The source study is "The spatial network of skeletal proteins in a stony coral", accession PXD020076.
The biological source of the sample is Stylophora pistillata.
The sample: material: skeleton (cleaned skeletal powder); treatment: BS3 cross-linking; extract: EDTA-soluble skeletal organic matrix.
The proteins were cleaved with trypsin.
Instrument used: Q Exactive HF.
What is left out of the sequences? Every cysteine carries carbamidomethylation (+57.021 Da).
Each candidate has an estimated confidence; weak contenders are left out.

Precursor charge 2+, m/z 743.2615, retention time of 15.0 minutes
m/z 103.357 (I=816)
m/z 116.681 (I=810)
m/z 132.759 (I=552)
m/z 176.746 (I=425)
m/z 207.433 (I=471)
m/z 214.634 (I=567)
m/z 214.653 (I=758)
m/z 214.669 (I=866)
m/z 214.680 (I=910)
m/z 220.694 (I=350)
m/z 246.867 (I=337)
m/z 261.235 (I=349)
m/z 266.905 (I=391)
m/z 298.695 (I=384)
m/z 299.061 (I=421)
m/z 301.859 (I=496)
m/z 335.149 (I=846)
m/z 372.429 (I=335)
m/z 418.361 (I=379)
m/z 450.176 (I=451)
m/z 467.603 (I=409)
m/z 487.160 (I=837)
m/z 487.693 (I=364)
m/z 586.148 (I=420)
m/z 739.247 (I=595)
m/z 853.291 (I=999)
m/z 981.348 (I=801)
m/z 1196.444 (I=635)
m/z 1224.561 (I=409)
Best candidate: ECNTQNCEDCR
Posterior probability: 0.99
Elemental formula: C52H84N20O25S3 | Monoisotopic mass: 1484.5079 Da | Mass error: +0.4 ppm | Matched intensity: 32% | Protein: Hemicentin-1 (HMCN1, A0A2B4SKM3) | Residues the ladder does not order: E1-C2, N3-T4, C7-E8, C10-R11
Ions assigned: 335.15 (y(2)), 450.18 (y(3)), 487.16 (b(4)-H2O), 739.25 (y(5)), 853.29 (y(6)), 981.35 (y(7)), 1196.44 (y(9))